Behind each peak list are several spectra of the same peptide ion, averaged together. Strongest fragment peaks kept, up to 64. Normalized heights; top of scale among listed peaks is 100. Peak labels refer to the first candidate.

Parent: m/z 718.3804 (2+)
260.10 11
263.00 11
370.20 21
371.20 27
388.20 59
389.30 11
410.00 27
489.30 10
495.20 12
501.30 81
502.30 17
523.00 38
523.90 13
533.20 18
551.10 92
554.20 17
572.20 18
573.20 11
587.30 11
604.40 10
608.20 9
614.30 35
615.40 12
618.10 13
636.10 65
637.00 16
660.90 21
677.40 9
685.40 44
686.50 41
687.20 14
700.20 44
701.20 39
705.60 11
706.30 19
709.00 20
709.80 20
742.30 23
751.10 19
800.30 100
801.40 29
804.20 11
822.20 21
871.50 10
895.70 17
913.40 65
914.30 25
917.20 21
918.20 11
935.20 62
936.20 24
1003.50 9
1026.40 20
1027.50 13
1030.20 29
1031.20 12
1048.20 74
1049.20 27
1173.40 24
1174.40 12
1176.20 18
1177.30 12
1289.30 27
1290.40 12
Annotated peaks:
| m/z | ion |
|---|---|
| 260.10 | y2 |
| 388.20 | y3 |
| 501.30 | y4 |
| 614.30 | y5 |
| 685.40 | y6 |
| 800.30 | y7 |
| 913.40 | y8 |
| 1026.40 | y9 |
| 1173.40 | y10 |
| 587.30 | y10++ |
| 660.90 | y11++ |
| 263.00 | b2 |
| 410.00 | b3 |
| 523.00 | b4 |
| 636.10 | b5 |
| 751.10 | b6 |
| 822.20 | b7 |
| 935.20 | b8 |
| 1048.20 | b9 |
| 1289.30 | b11 |
| 618.10 | b5-H2O |
| 804.20 | b7-H2O |
| 917.20 | b8-H2O |
| 1030.20 | b9-H2O |
| 608.20 | a5 |
| 389.30 | y3 isotope |
| 502.30 | y4 isotope |
| 523.90 | b4 isotope |
| 615.40 | y5 isotope |
| 637.00 | b5 isotope |
| 801.40 | y7 isotope |
| 914.30 | y8 isotope |
| 918.20 | b8-H2O isotope |
| 936.20 | b8 isotope |
| 1027.50 | y9 isotope |
| 1031.20 | b9-H2O isotope |
| 1049.20 | b9 isotope |
| 1174.40 | y10 isotope |
| 1290.40 | b11 isotope |
Proposed sequence: DM(ox)M(ox)LLDALIQLK (99%)
Modifications: oxidation on M2 and oxidation on M3 | Elemental formula: C62H110N14O20S2 | Calculated monoisotopic mass: 1434.7462 Da | Share of listed intensity explained: 68% | Backbone bonds with an ion: 11 of 11 | Protein match: Succinate dehydrogenase iron-sulfur subunit (sdhB, P07014) | Location: 32-43 | Taxon: Escherichia coli | Residues whose order the peaks leave open: none

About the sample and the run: The analysed material came from Escherichia coli. Fragmented using CID. Low-resolution MS/MS; allow 0.5 m/z on fragment masses.